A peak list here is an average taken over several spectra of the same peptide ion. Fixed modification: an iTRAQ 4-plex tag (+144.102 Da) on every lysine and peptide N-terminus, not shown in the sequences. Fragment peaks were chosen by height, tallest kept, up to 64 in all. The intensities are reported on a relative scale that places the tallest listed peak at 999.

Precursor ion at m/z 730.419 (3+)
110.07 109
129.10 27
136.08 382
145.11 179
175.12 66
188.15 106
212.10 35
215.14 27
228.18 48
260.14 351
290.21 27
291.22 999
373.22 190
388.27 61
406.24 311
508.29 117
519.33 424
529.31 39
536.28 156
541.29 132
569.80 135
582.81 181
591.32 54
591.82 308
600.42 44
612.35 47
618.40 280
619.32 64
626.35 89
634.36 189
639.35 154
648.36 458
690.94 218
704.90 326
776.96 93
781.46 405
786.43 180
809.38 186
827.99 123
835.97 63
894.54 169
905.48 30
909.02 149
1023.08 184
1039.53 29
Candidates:
* DIYTGDKTLIYVIDK, 0.99
Calculated monoisotopic mass: 2188.2357 Da
Explained intensity: 82%
Bond coverage: 13 of 14
Residues whose order the peaks leave open: G5-D6
Peak assignments: {"y1": 291.22, "b9++": 648.36, "y3": 519.33, "y5": 781.46, "imm Y": 136.08, "b1": 260.14, "b10++": 704.90, "y2": 406.24, "b8++": 591.82, "y4": 618.40, "y9++": 690.94, "b2": 373.22, "b6": 809.38, "b8-H2O++": 582.81, "b11++": 786.43, "intact tag": 145.11, "y6": 894.54, "b3": 536.28, "b9-H2O++": 639.35, "y13++": 909.02, "b7++": 541.29, "a3": 508.29, "y11++": 776.96, "b4-H2O": 619.32, "b12++": 835.97, "internal KTLI": 600.42, "internal TL": 215.14}

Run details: The sample analysed here came from Plasmodium falciparum. Fragmentation used: HCD.